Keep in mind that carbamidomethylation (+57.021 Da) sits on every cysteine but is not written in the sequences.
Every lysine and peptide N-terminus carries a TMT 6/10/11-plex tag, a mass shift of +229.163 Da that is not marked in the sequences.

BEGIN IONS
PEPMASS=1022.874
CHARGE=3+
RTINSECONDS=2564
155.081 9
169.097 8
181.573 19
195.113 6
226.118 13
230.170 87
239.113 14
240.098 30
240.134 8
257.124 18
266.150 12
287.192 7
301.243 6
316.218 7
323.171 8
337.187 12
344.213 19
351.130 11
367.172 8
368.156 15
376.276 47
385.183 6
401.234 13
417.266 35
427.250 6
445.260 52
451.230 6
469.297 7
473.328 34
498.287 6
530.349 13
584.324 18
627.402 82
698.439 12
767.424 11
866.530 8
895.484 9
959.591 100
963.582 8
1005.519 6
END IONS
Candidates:
- GGTPPQQQQQQQQQPGASPPAAPGPK | 90%
Mods: only the fixed ones
Formula: C126[13C]8H214N38[15N]2O42
Calculated monoisotopic mass: 3065.6048 Da
Share of listed intensity explained: 68%
Protein match: Glutaminase kidney isoform, mitochondrial (Gls, D3Z7P3)
Species: Mus musculus
Precursor neutral mass: 3065.600 Da
Order not fixed by the main ion series: P4-Q6, Q8-S18, P20-A21
Peak annotations: 155.08 (int PG) | 169.10 (int PA) | 195.11 (int PP) | 226.12 (int PQ) | 230.17 (whole tag) | 240.13 (int PAA) | 257.12 (int QQ) | 266.15 (int PPA) | 287.19 (b1) | 316.22 (a2) | 323.17 (int PPQ) | 337.19 (int PPAA) | 344.21 (b2) | 376.28 (y1) | 385.18 (int QQQ) | 417.27 (a3) | 427.25 (b3-H2O) | 445.26 (b3) | 451.23 (int PPQQ) | 473.33 (y2) | 530.35 (y3) | 627.40 (y4) | 698.44 (y5) | 767.42 (b6) | 866.53 (y7) | 895.48 (b7) | 963.58 (y8)

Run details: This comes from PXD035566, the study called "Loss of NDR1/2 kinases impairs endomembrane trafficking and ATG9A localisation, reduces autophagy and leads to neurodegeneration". The sample analysed here came from Mus musculus. Experimental condition: strain: C57BL/6J background; material: hippocampus; time: postnatal day 20; extract: total proteome (phospho-enrichment flow-through), high-pH reversed-phase fraction; tmt mix: 5 control and 5 Ndr1/2 double knockout hippocampi; fraction: high-pH fraction 4. Cleaved with trypsin. Instrument and fragmentation method: Orbitrap Eclipse, HCD.